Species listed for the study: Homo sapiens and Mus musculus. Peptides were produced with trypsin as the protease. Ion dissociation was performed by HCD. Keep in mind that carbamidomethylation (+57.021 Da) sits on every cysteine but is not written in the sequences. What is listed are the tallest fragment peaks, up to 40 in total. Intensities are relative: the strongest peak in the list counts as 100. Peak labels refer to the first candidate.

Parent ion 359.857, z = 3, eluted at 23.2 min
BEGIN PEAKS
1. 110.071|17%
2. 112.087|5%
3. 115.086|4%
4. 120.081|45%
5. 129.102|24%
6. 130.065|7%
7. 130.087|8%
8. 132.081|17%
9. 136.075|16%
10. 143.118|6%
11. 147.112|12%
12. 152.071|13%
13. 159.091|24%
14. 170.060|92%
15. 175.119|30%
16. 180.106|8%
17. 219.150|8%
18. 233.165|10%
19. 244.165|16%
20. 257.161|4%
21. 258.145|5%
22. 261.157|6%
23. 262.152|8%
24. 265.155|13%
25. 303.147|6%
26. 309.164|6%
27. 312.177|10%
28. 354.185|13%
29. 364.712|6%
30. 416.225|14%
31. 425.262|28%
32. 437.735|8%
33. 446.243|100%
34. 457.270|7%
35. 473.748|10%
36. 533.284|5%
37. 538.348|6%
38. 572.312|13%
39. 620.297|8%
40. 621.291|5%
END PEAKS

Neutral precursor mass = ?
1076.549 Da; that is (m/z − 1.00728) times 3.

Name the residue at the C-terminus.
R (arginine).

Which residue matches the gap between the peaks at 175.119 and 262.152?
A difference of 87.033 is observed; it matches serine (S), residue mass 87.032.

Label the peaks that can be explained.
{"y1 +R": 175.12, "y2 +S": 262.15, "y3^2+ +P": 180.11, "y4 +G": 416.23, "y6 +GV": 572.31, "y7^2+ +R": 364.71, "y8^2+ +Y": 446.24, "y8-17^2+": 437.74, "precursor-17^3+": 354.19, "R-17 immonium": 112.09, "Y immonium": 136.08, "W immonium": 159.09}

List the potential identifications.
  WYRGVGPSR | 99%

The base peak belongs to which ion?
The ion y8^2+ accounts for m/z 446.243: the last 8 residues (YRGVGPSR), charge 2+.

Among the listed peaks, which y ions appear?
y1, y2, y3, y4, y6, y7 and y8.

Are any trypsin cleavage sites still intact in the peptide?
1, after R3.

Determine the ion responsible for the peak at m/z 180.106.
Identity of m/z 180.106: y3^2+ - the last 3 residues (PSR), charge 2+.